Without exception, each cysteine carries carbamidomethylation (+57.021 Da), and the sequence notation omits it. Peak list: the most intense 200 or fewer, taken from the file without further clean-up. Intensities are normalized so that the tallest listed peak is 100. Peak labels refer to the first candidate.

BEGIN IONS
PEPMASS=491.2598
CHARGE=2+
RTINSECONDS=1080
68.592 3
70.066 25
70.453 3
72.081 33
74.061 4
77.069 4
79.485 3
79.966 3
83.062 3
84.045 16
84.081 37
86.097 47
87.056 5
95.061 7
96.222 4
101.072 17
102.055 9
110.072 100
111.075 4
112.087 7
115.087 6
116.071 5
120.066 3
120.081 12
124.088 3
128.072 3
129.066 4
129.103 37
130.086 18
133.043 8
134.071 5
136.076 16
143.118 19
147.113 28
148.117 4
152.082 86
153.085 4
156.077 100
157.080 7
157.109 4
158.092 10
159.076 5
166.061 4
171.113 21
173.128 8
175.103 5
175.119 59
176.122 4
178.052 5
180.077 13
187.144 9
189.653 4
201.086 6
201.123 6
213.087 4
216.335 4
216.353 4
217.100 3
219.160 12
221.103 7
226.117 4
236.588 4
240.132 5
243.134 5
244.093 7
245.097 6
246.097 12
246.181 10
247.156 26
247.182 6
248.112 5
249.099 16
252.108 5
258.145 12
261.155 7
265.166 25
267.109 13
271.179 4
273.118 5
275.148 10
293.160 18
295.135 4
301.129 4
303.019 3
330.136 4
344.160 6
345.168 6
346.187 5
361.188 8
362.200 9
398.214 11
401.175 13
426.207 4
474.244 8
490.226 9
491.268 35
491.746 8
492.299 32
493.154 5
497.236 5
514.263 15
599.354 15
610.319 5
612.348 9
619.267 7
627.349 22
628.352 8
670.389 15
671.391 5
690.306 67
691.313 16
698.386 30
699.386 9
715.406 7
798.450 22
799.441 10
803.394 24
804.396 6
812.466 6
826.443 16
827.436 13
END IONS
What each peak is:
* 156.077 = y1+ +H
* 401.175 = b3+ +RDE
* 514.263 = b4+ +L
* 627.349 = b5+ +L
* 698.386 = b6+ +A
* 826.443 = b7+ +Q
* 267.109 = y2-NH3+
* 226.117 = y4-NH3++
* 497.236 = b4-NH3+
* 610.319 = b5-NH3+
* 599.354 = a5+
* 670.389 = a6+
* 798.450 = a7+
* 84.045 = imm E-H2O
* 86.097 = imm L/I
* 101.072 = imm Q
* 102.055 = imm E
* 110.072 = imm H
* 112.087 = imm R-NH3
* 111.075 = imm H 13C
* 157.080 = y1+ 13C
* 628.352 = b5+ 13C
* 671.391 = a6+ 13C
* 699.386 = b6+ 13C
Possible peptides:
1. RDELLAQH [95%]
PTMs: none
Formula: C41H68N14O14
Calculated mass: 980.5039 Da
Precursor mass error: +1.1 ppm
Intensity explained: 31%
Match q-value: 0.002
Protein match: Epiplakin (EPPK1, P58107)
Precursor neutral mass: 980.505 Da
Order not fixed by the main ion series: R1-E3

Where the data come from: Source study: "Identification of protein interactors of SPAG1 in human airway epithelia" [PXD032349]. The sample derives from Homo sapiens. The digest was prepared with trypsin. Peptides were fragmented with HCD and the spectra were recorded on Q Exactive HF.